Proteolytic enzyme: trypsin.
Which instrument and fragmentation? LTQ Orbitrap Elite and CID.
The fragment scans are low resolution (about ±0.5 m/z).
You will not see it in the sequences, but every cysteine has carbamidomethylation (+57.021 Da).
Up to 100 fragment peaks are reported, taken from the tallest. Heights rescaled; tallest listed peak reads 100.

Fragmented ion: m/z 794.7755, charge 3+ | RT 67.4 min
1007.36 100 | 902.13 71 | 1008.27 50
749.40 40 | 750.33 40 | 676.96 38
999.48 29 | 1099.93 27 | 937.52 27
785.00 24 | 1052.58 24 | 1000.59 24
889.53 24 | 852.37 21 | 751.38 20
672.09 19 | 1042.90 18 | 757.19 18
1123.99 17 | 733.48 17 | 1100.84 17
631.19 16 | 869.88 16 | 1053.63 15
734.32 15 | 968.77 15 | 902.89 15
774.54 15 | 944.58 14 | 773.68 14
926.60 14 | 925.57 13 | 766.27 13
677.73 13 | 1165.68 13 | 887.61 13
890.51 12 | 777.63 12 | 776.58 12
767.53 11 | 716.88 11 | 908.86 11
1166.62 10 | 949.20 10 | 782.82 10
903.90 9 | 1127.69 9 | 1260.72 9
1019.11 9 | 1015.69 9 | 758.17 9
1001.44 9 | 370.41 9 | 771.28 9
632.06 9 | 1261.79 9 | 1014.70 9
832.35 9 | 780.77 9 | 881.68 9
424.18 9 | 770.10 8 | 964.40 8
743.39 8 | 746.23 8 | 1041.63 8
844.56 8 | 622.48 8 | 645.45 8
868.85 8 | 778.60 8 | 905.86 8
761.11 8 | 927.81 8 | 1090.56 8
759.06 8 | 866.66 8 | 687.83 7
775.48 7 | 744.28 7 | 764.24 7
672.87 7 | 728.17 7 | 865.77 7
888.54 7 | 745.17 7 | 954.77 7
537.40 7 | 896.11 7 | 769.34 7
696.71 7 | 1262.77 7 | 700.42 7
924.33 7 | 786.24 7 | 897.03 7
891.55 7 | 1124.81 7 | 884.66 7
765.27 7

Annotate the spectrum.
y6	622.48
y8 +TE	852.37
y9 +F	999.48
y10 +K	1127.69
y18²⁺	1007.36
y19²⁺ +A	1042.90
y20²⁺ +N	1099.93
b9-NH3	937.52

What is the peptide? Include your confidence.
1. LANAPFIKVEATKFTEVGYVGK (0.99)

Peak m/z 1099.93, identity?
The ion y20²⁺ gives the peak at m/z 1099.93; it corresponds to the last 20 residues (NAPFIKVEATKFTEVGYVGK), charge 2+.

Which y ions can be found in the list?
y6, y8, y9, y10, y18, y19 and y20.